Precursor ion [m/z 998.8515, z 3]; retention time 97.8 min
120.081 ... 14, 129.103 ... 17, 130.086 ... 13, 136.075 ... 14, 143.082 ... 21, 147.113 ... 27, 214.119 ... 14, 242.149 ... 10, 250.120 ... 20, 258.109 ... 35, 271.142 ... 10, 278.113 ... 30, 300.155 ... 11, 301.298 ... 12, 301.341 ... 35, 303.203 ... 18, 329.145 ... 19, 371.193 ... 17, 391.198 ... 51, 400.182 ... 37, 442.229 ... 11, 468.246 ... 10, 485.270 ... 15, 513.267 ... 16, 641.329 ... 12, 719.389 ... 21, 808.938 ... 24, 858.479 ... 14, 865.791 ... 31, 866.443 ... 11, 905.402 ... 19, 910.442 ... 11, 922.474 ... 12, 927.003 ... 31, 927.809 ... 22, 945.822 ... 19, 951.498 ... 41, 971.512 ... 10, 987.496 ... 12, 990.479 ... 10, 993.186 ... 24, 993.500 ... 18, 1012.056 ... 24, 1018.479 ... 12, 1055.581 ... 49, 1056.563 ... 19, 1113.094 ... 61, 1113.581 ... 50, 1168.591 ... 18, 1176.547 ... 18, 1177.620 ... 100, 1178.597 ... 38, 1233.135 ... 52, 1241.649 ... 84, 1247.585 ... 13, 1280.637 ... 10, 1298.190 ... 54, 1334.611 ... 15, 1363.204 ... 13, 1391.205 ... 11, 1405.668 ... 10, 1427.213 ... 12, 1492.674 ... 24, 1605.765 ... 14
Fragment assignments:
| m/z | ion |
|---|---|
| 147.11 | y1 |
| 303.20 | y3 |
| 719.39 | y7 |
| 808.94 | y15^2+ |
| 858.48 | y16^2+ |
| 927.00 | y17^2+ |
| 1012.06 | y19^2+ |
| 1055.58 | y20^2+ |
| 1113.09 | y21^2+ |
| 1177.62 | y22^2+ |
| 1241.65 | y23^2+ |
| 1298.19 | y24^2+ |
| 1391.21 | y26^2+ |
| 927.81 | y26^3+ |
| 143.08 | b2 |
| 214.12 | b3 |
| 271.14 | b4 |
| 400.18 | b5 |
| 513.27 | b6 |
| 641.33 | b7 |
| 129.10 | y1-H2O |
| 130.09 | y1-NH3 |
| 1168.59 | y22-H2O^2+ |
| 1233.14 | y23-NH3^2+ |
| 951.50 | b19-NH3^2+ |
| 485.27 | a6 |
| 993.19 | parent-NH3^3+ |
| 242.15 | int(LQ) |
| 258.11 | int(QE) |
| 300.16 | int(GEL) |
| 329.15 | int(AAGE) |
| 371.19 | int(ELQ) |
Candidate sequences:
1. AAAGELQEDSGLHVLARLSEIDVSTEGVK (secure)
Error: +0.7 ppm | Explained intensity: 61% | Bonds covered: 15 of 28 | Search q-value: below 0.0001 | Protein: EF hand domain containing 2 (Efhd2, Q8C845) | Position in protein: 160-188 | Protein's organism: Mus musculus | Measured neutral mass: 2993.533 Da | Order taken from the database: G11-L12, L15-D22, V23-E26, G27-V28

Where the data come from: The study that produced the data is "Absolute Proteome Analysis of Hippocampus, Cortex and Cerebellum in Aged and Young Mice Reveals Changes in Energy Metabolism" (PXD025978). The sample analysed here came from Mus musculus. Digestion was done with trypsin. How were the spectra acquired? On Q Exactive HF, using HCD.